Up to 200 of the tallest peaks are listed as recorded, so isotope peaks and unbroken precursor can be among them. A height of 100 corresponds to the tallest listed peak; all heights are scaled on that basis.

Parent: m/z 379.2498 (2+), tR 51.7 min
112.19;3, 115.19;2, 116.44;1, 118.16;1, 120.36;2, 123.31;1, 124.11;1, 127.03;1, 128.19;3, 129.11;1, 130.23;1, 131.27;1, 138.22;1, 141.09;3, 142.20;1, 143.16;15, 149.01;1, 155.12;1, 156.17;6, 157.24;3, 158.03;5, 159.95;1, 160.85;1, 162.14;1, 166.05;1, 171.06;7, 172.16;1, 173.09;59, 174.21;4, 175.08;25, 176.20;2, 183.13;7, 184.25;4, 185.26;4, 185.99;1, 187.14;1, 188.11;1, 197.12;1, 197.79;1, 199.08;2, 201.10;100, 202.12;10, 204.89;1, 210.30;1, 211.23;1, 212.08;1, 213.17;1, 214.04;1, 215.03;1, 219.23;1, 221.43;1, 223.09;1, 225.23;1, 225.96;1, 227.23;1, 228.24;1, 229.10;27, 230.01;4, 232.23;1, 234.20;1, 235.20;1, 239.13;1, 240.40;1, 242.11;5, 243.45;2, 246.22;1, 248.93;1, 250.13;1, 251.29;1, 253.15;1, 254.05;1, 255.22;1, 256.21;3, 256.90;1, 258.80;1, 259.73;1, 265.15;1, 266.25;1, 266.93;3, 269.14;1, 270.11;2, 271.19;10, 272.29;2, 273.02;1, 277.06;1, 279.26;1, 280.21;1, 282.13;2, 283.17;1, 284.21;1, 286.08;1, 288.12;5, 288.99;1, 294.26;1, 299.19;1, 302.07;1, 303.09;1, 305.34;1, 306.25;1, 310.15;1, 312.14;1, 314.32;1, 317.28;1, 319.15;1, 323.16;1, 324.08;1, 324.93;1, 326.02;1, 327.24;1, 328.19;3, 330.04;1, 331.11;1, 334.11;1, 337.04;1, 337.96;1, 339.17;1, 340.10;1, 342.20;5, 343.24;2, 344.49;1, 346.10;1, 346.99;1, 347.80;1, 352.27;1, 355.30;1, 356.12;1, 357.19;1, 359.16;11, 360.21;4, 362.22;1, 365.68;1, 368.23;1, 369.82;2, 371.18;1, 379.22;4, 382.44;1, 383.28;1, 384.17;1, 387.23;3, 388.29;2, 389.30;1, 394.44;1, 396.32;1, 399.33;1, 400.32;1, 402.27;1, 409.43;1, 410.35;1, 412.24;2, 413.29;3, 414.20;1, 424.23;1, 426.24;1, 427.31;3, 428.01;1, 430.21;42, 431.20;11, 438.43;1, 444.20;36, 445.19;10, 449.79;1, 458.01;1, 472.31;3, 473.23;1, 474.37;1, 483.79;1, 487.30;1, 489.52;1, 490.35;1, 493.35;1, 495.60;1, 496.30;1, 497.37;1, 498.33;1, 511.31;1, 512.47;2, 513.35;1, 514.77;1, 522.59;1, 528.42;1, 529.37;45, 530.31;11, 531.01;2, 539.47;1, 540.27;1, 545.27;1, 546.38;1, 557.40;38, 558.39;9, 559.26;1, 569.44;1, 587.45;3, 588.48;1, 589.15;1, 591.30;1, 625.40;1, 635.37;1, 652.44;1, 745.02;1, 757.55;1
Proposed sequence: SLIGVLR [0.99]
Mods: none
Mass error: -1.0 ppm
Backbone bonds with an ion: 5 of 6
Precursor neutral mass: 756.485 Da
Fragment assignments: 175.08: y1, 288.12: y2, 387.23: y3, 444.20: y4, 557.40: y5, 201.10: b2, 158.03: y1-NH3, 271.19: y2-NH3, 427.31: y4-NH3, 183.13: b2-H2O, 173.09: a2, 445.19: y4 M+1, 558.39: y5 M+1

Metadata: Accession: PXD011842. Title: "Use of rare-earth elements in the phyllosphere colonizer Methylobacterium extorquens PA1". Biological source: Methylorubrum extorquens PA1. Sample details: strain: PA1; material: bacterial cells. Peptides were produced with trypsin as the protease. Instrument = Orbitrap Fusion; fragmentation = HCD. Expect fragment mass errors of up to 0.5 m/z.